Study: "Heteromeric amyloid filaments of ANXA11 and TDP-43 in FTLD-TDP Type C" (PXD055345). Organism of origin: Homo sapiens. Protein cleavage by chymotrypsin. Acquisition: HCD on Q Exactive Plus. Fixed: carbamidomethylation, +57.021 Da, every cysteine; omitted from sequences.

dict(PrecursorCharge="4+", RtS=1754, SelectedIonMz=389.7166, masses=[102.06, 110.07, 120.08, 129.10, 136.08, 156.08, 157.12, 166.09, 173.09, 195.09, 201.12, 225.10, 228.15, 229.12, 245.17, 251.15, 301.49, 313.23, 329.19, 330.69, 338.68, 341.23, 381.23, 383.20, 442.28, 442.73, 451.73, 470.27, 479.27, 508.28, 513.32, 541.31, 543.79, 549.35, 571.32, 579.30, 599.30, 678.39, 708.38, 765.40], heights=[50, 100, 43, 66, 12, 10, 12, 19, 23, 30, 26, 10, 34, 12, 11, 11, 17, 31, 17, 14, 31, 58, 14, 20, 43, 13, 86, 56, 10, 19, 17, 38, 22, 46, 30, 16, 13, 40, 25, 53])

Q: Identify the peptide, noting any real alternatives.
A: RAIEALHGHELRPG 99%

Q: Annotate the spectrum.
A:
- 110.07: imm H
- 451.73: y8²⁺
- 341.23: b3
- 470.27: b4
- 765.40: y7
- 102.06: imm E
- 442.28: y4
- 541.31: b5
- 228.15: b2
- 313.23: a3
- 195.09: int HG
- 571.32: y5
- 708.38: y6
- 173.09: y2
- 543.79: y10²⁺
- 383.20: y7²⁺
- 508.28: y9²⁺
- 301.49: y8³⁺
- 329.19: y3
- 513.32: a5
- 442.73: y8-H2O²⁺
- 599.30: y11-H2O²⁺
- 251.15: int LH

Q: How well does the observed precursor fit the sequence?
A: Calculated m/z: 389.7168; error: -0.4 ppm.

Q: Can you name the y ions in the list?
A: y2, y3, y4, y5, y6, y7, y8, y9 and y10.

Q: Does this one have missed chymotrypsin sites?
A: 2 found, after L6 and L11.